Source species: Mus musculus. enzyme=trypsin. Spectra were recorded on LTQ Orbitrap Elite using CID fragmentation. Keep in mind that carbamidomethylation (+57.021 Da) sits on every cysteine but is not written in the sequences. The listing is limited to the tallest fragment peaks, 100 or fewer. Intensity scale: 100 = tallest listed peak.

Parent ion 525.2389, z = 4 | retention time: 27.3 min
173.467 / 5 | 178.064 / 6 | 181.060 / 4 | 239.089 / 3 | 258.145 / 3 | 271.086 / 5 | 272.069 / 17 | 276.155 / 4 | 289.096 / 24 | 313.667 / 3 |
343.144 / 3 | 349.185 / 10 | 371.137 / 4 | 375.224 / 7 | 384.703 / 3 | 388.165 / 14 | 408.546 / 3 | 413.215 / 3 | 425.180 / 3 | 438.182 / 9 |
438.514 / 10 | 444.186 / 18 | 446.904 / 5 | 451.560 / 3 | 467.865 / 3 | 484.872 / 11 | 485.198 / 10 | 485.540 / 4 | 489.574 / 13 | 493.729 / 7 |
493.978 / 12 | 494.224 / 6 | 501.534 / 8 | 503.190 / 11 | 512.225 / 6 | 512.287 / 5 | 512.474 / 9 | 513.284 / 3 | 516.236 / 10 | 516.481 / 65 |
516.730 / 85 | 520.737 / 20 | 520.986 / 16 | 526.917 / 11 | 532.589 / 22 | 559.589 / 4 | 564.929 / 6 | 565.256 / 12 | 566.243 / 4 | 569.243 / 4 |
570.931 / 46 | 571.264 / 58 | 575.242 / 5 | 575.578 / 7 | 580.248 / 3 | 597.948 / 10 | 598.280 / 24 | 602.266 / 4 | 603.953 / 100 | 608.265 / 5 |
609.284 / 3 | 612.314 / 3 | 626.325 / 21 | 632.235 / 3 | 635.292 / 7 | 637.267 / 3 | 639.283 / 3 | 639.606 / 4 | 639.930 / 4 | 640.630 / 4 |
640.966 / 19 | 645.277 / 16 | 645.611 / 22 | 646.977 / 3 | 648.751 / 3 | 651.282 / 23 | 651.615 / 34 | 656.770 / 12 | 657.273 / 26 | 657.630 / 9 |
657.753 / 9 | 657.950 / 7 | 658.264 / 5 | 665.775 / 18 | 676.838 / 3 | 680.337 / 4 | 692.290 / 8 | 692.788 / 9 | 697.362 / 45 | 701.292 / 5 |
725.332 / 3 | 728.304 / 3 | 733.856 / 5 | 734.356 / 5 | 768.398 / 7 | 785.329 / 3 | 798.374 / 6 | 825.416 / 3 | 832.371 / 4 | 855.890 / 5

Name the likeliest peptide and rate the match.
CQVDENERQNGAANHVEK, probability 0.99

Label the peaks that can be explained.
[(258.145, "y2-H2O"), (271.086, "b2-H2O"), (272.069, "b2-NH3"), (276.155, "y2"), (289.096, "b2"), (313.667, "y5++"), (349.185, "y6++"), (371.137, "b3-NH3"), (375.224, "y3"), (384.703, "y7++"), (388.165, "b3"), (408.546, "y11+++"), (413.215, "y8++"), (451.560, "y12+++"), (489.574, "y13+++"), (503.190, "b4"), (512.287, "y4"), (520.737, "parent-H2O++++"), (520.986, "parent-NH3++++"), (532.589, "y14+++"), (570.931, "y15+++"), (571.264, "y15+++ 13C"), (575.242, "b15+++"), (575.578, "b15+++ 13C"), (580.248, "b9++"), (603.953, "y16+++"), (608.265, "b16+++"), (612.314, "y11++"), (626.325, "y5"), (632.235, "b5"), (637.267, "b10++"), (651.282, "b17+++"), (651.615, "b17+++ 13C"), (656.770, "b11-H2O++"), (665.775, "b11++"), (676.838, "y12++"), (680.337, "y6-NH3"), (692.290, "b12-H2O++"), (692.788, "b12-H2O++ 13C"), (697.362, "y6"), (701.292, "b12++"), (728.304, "b13-NH3++"), (733.856, "y13++"), (734.356, "y13++ 13C"), (768.398, "y7"), (798.374, "y14++"), (825.416, "y8"), (855.890, "y15++")]